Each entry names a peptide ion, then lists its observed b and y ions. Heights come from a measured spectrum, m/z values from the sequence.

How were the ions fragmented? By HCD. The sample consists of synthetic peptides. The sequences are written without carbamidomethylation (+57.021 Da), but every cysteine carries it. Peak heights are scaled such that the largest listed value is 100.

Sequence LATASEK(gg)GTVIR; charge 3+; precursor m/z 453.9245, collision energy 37
175.1190	26	y1
185.1284	20	b2
286.1761	3	b3
288.2030	14	y2
387.2714	15	y3
394.2429	6	y6^2+
488.3191	17	y4
502.2802	4	y8^2+
536.7853	1	b10^2+
537.7988	1	y9^2+
545.3406	100	y5
787.4785	24	y6
916.5211	10	y7
1003.5531	23	y8
1074.5902	6	y9

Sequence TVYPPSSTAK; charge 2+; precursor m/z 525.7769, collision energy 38
147.1128	11	y1
201.1234	43	b2
218.1499	3	y2
295.6609	5	y6^2+
319.1976	4	y3
344.1872	33	y7^2+
406.2296	7	y4
475.2531	1	y9^2+
493.2617	7	y5
590.3144	74	y6
687.3672	100	y7
833.4039	2	b8
850.4305	25	y8

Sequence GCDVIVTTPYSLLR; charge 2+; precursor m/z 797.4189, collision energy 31
175.1190	6	y1
218.0594	13	b2
288.2030	2	y2
333.0863	61	b3
432.1548	40	b4
488.3191	2	y4
545.2388	16	b5
644.3073	5	b6
745.3549	2	b7
748.4352	44	y6
849.4828	31	y7
950.5306	83	y8
1049.5990	100	y9
1162.6830	57	y10
1261.7515	5	y11
1376.7784	7	y12

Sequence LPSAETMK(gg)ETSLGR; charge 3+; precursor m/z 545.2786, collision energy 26
175.1190	8	y1
211.1441	15	b2
232.1404	14	y2
267.1557	3	y5^2+
345.2245	12	y3
432.2565	36	y4
452.7460	32	y7^2+
486.7446	9	b8^2+
498.2558	8	b5
518.2662	11	y8^2+
533.3042	74	y5
551.2659	9	b9^2+
568.7900	15	y9^2+
599.3035	9	b6
601.7897	8	b10^2+
633.3113	9	y10^2+
645.3057	7	b11^2+
662.3468	72	y6
668.8299	9	y11^2+
712.3459	69	y12^2+
730.3440	14	b7
760.8723	100	y13^2+
904.4847	18	y7
1035.5251	3	y8
1136.5729	4	y9

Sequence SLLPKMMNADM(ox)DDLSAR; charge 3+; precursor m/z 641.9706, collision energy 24
201.1234	38	b2
246.1561	1	y2
314.2074	16	b3
333.1881	5	y3
412.1844	3	y7^2+
446.2722	5	y4
469.6978	4	y8^2+
505.2164	2	y9^2+
561.2991	7	y5
624.7929	1	b11^2+
676.3260	14	y6
739.8198	1	b13^2+
757.3258	3	y13^2+
801.4362	1	b7
805.8522	100	y14^2+
823.3615	4	y7
862.3942	36	y15^2+
915.4791	2	b8
938.3884	4	y8
1009.4255	1	y9
1101.5431	2	b10

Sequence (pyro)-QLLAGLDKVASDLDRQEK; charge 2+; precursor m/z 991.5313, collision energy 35
147.1128	25	y1
338.2074	79	b3
409.2445	62	b4
466.2660	100	b5
560.3151	37	y4
579.3501	7	b6
644.8464	33	y11^2+
675.3420	16	y5
702.3599	14	y12^2+
787.4127	23	y14^2+
788.4261	55	y6
822.9312	19	y15^2+
879.4733	10	y16^2+
918.4785	12	b17^2+
921.5404	21	b9
990.4850	30	y8
1061.5222	97	y9
1160.5906	60	y10
1194.6365	11	b12
1288.6855	26	y11
1403.7125	30	y12
1573.8180	18	y14

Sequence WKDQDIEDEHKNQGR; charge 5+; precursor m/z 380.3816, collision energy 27
158.0944	4	b2^2+
175.1190	8	y1
232.1404	29	y2
247.1368	15	y6^3+
290.1510	13	y7^3+
301.6721	13	y5^2+
328.4933	10	y8^3+
337.1506	4	b5^2+
360.1990	17	y3
370.2015	67	y6^2+
371.5075	12	y9^3+
409.2022	10	y10^3+
430.2085	2	b3
434.7228	17	y7^2+
474.2419	46	y4
492.2363	71	y8^2+
556.7576	100	y9^2+
558.2671	4	b4
602.3369	37	y5
613.2996	8	y10^2+
670.8131	10	y11^2+
673.2940	4	b5
739.3958	6	y6

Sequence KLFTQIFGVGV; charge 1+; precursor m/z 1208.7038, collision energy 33
242.1863	6	b2
274.1761	2	y3
389.2547	30	b3
478.2660	13	y5
591.3501	5	y6
618.3610	59	b5
731.4450	100	b6
878.5134	53	b7
935.5349	43	b8
1034.6033	85	b9
1091.6248	14	b10